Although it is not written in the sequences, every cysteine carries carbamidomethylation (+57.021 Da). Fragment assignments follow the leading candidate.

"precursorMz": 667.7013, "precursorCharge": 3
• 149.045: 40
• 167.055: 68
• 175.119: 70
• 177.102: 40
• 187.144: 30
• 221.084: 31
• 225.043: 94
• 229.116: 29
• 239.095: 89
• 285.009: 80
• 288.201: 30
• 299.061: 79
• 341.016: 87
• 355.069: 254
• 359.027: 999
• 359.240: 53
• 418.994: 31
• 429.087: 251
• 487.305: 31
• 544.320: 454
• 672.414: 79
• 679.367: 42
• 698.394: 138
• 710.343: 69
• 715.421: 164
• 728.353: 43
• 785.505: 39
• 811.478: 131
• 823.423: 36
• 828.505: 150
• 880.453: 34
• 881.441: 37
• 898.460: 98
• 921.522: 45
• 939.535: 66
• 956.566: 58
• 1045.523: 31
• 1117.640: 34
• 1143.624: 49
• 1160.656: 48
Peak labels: 175.119: y1, 288.201: y2, 359.240: y3, 487.305: y4, 544.320: y5, 698.394: y6-17, 710.343: b8-18, 715.421: y6, 728.353: b8, 811.478: y7-17, 823.423: b9-18, 828.505: y7, 880.453: b10-18, 881.441: b10-17, 898.460: b10, 939.535: y8-17, 956.566: y8, 1045.523: b11, 1143.624: y10-17, 1160.656: y10
Best hit: LGVNDGATLGFQLK(+43.01)GQALR (90%)
Modified residues: carbamylation on K14
Bonds covered: 11 of 18
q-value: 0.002
Order not shown by the fragments: L1-T8

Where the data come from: Taxon: Pseudomonas aeruginosa BWHPSA046. Lysate (1 mg/mL) incubated with CyC32yne 200 µM or DMSO overnight; click reaction with desthiobiotin-PEG3-azide; acetone precipitation; streptavidin enrichment; in-gel trypsin digestion; nanoLC-MS/MS on Q Exactive Plus (HCD). Peptides were generated by digestion with trypsin. Instrument of acquisition: Q Exactive Plus. Processing: isotope clusters collapsed and converted to charge 1; other peaks left as measured.